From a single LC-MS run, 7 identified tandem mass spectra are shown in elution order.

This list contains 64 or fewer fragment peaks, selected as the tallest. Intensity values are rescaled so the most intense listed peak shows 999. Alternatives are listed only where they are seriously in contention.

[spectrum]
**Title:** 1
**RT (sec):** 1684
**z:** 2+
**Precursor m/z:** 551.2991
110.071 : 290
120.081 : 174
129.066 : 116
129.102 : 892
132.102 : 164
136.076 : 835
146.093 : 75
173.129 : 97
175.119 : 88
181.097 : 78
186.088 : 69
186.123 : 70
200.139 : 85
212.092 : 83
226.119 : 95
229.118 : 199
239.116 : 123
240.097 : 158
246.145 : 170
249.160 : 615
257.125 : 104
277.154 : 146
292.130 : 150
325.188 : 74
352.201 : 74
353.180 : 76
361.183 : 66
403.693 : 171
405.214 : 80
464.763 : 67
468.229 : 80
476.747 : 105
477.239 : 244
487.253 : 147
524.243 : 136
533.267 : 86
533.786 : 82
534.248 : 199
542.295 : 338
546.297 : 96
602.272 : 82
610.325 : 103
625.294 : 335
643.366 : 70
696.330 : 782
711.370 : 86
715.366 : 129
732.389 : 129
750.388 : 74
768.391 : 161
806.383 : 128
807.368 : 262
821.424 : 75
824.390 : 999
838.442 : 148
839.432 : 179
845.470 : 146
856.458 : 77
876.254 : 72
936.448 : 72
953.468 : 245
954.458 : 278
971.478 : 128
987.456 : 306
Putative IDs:
1. QQIKETGANL | highly likely
Calculated mass: 1100.5826 Da | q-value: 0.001 | Protein's organism: Homo sapiens | Stretches of unproven order: K4-A8
Assignments: 542.295 is parent-18^2 | 953.468 is b9-17 | 477.239 is b9-17^2 | 229.118 is y2-17 | 839.432 is b8-17 | 246.145 is y2 | 132.102 is y1 | 768.391 is b7-17 | 240.097 is b2-17 | 838.442 is b8-18 | 845.470 is y8 | 732.389 is y7 | 715.366 is y7-17 | 239.116 is b2-18 | 476.747 is b9-18^2 | 257.125 is b2 | 610.325 is b5-17 | 711.370 is b6-17 | 856.458 is b8 | 353.180 is b3-17 | 352.201 is b3-18

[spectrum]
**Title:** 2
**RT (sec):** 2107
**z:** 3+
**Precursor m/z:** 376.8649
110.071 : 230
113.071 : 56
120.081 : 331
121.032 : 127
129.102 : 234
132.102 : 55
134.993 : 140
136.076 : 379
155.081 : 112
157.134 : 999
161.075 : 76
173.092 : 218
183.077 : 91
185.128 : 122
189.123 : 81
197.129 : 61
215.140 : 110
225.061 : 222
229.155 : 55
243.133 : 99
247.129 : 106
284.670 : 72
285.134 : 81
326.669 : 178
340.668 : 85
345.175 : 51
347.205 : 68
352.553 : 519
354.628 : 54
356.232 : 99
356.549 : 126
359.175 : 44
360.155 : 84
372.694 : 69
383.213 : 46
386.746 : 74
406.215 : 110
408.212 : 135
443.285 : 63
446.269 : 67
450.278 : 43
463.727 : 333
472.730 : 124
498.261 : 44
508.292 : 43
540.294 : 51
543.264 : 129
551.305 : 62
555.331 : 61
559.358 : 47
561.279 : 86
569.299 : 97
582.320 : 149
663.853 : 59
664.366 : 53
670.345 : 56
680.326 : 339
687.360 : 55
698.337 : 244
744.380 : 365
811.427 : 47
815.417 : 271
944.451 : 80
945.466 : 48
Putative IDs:
1. AIEAGFRHID | almost certain
Calculated mass: 1127.5724 Da | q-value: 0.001 | Stretches of unproven order: A1-I2, R7-H8, I9-D10
Assignments: 157.134 is a2 | 744.380 is y6 | 463.727 is y8-18^2 | 120.081 is imm F | 815.417 is y7 | 110.071 is imm H | 408.212 is y7^2 | 472.730 is y8^2 | 185.128 is b2 | 247.129 is y2 | 944.451 is y8 | 372.694 is y6^2 | 687.360 is y5 | 540.294 is y4 | 498.261 is internal GFRH

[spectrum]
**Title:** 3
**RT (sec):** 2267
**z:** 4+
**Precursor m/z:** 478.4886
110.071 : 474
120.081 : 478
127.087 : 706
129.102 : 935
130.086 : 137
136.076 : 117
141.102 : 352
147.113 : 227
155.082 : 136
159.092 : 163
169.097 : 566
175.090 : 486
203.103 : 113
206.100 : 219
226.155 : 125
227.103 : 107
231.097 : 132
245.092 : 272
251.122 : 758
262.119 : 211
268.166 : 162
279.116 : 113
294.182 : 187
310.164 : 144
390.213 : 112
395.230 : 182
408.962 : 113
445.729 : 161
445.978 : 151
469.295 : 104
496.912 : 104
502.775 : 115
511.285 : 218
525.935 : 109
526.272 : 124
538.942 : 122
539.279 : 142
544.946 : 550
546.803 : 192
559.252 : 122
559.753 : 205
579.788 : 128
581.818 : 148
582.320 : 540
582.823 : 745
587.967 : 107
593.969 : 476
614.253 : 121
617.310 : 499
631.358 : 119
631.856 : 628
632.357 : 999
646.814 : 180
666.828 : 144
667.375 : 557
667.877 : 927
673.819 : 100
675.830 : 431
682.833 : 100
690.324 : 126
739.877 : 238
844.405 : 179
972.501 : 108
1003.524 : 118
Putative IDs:
1. MFGPKGFGRGGAESHTFK | almost certain
Calculated mass: 1909.9257 Da | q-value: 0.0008 | Protein's organism: Homo sapiens | Stretches of unproven order: G6-E13
Assignments: 129.102 is y1-18 | 251.122 is a2 | 544.946 is y16^3 | 120.081 is imm F | 593.969 is y17^3 | 110.071 is imm H | 675.830 is y13^2 | 739.877 is y14^2 | 147.113 is y1 | 262.119 is internal GFG | 294.182 is y2 | 395.230 is y3 | 646.814 is b13^2 | 445.729 is y17^4 | 445.978 is y17^4+i | 666.828 is y13-18^2 | 310.164 is y5^2 | 130.086 is y1-17 | 690.324 is b14^2 | 526.272 is y15^3+i | 279.116 is b2 | 408.962 is y16^4 | 390.213 is internal KGFG | 525.935 is y15^3

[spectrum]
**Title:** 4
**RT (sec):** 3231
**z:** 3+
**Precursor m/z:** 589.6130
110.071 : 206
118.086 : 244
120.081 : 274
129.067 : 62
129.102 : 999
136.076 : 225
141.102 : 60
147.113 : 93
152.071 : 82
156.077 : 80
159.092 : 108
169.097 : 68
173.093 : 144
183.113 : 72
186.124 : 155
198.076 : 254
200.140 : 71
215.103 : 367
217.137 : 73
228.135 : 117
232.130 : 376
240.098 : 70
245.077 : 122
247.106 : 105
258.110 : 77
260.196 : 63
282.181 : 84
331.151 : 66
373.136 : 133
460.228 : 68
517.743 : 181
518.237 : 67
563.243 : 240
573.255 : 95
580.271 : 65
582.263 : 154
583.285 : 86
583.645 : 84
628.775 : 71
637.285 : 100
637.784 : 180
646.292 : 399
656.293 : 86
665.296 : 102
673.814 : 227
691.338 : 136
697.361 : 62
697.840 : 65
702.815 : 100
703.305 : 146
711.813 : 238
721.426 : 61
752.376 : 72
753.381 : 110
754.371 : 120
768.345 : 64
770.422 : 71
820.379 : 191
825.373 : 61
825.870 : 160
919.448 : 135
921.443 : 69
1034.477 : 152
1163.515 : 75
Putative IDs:
1. GRMSMKEVDEQMLNV | almost certain
Calculated mass: 1765.8161 Da | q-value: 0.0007 | Stretches of unproven order: G1-M5
Assignments: 646.292 is b11^2 | 232.130 is y2 | 215.103 is y2-17 | 118.086 is y1 | 563.243 is b5 | 711.813 is b12^2 | 820.379 is b7 | 517.743 is b9^2 | 637.784 is b11-17^2 | 582.263 is b10^2 | 1034.477 is b9 | 703.305 is b12-17^2 | 691.338 is b6 | 919.448 is b8 | 373.136 is internal DEQ | 245.077 is internal DE | 228.135 is internal LN | 637.285 is b11-18^2 | 573.255 is b10-18^2 | 258.110 is internal EQ | 1163.515 is b10 | 200.140 is internal LN-28 | 240.098 is internal EQ-18 | 460.228 is b8^2 | 825.373 is b14^2

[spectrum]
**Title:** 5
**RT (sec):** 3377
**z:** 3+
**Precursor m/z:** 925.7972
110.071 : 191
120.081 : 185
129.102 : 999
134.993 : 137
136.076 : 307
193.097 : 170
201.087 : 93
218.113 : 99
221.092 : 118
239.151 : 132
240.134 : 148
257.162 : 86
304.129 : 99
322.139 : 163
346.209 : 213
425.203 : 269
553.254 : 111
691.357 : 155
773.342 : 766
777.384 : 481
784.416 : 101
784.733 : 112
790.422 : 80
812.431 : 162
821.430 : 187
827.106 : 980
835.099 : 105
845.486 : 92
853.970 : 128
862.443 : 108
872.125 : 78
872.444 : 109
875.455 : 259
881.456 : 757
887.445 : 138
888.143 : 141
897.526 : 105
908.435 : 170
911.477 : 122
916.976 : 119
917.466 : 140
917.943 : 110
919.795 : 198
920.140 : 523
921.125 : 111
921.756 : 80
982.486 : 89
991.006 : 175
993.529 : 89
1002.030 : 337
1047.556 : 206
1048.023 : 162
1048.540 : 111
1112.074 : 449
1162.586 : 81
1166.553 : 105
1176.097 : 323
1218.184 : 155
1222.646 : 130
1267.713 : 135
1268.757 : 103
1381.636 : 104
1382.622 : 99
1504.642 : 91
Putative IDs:
1. SGEVREDLRLPEGDLGKEIEQKYD | highly likely
Calculated mass: 2774.3723 Da | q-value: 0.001 | Protein's organism: Homo sapiens | Stretches of unproven order: S1-D7, L8-E12, G13-D14, L15-G16, K17-E18, K22-D24
Assignments: 773.342 is b7 | 920.140 is parent-17^3 | 777.384 is b14^2 | 1112.074 is b20^2 | 1002.030 is y17^2 | 1176.097 is b21^2 | 136.076 is imm Y | 425.203 is y3 | 1047.556 is b19^2 | 919.795 is parent-18^3 | 991.006 is b18^2 | 691.357 is b12^2 | 917.466 is b17-18^2 | 1222.646 is y10 | 553.254 is y4 | 862.443 is b16^2 | 982.486 is b18-17^2 | 993.529 is y17-17^2

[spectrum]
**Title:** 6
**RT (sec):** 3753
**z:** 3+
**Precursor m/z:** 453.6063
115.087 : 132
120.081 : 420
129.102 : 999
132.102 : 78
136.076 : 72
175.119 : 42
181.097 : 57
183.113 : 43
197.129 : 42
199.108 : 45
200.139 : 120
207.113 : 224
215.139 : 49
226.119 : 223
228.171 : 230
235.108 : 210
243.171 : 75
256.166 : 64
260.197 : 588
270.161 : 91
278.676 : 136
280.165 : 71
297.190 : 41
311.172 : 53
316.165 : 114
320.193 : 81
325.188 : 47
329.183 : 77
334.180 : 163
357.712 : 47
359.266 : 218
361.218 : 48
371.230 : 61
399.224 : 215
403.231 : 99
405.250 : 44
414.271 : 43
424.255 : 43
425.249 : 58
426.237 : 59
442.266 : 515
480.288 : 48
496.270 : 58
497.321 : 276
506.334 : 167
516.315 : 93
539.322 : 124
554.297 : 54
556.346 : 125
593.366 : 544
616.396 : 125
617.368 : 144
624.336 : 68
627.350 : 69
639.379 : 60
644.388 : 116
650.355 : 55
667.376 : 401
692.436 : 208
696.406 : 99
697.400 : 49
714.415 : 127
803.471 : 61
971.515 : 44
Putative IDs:
1. AKELPQVSFVKL | almost certain
Calculated mass: 1357.7969 Da | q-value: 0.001 | Protein's organism: Homo sapiens | Stretches of unproven order: none
Assignments: 260.197 is y2 | 593.366 is y5 | 442.266 is b4 | 120.081 is imm F | 667.376 is b6 | 228.171 is internal VK | 207.113 is internal SF-28 | 226.119 is internal PQ | 359.266 is y3 | 235.108 is internal SF | 692.436 is y6 | 506.334 is y4 | 539.322 is b5 | 200.139 is b2 | 644.388 is y11^2 | 270.161 is b5^2 | 132.102 is y1 | 329.183 is b3 | 243.171 is y2-17 | 371.230 is internal KEL | 803.471 is y7-17 | 639.379 is a6 | 650.355 is b6-17 | 311.172 is b3-18 | 325.188 is b6-18^2 | 414.271 is a4 | 424.255 is b4-18 | 183.113 is b2-17 | 297.190 is y5^2

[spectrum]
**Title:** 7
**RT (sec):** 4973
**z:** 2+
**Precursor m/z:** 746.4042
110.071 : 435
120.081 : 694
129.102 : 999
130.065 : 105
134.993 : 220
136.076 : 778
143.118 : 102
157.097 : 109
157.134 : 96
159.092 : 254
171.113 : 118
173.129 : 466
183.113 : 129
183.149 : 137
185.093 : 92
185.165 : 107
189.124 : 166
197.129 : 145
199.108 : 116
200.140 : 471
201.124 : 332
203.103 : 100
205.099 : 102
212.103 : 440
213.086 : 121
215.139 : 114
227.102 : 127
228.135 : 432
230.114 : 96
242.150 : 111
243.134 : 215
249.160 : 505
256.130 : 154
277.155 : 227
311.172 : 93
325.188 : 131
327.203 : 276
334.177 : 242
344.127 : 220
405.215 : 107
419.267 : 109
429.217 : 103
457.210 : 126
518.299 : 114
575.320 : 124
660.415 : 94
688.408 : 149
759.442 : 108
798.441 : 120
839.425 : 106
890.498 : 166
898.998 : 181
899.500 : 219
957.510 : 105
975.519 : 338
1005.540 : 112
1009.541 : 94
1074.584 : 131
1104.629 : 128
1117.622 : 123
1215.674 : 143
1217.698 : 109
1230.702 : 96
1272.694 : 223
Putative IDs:
1. YIGLAGLATDVQTVA | almost certain
Calculated mass: 1490.7981 Da | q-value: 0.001 | Protein's organism: Homo sapiens | Stretches of unproven order: Y1-I2, L4-A5, T9-D10, Q12-T13, V14-A15
Assignments: 136.076 is imm Y | 249.160 is a2 | 975.519 is b10 | 334.177 is b3 | 277.155 is b2 | 189.124 is y2 | 688.408 is b7 | 1215.674 is y13 | 1074.584 is b11 | 575.320 is b6 | 171.113 is y2-18 | 518.299 is b5 | 242.150 is internal GLA | 759.442 is b8 | 957.510 is b10-18

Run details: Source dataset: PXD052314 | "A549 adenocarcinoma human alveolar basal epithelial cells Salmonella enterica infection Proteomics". Organisms in this study: Escherichia coli and Homo sapiens. Sample details: strain: A549; material: cells. Measurement was carried out with no protease digestion. For these measurements the instrument was Orbitrap Exploris 480 and fragmentation was done by HCD.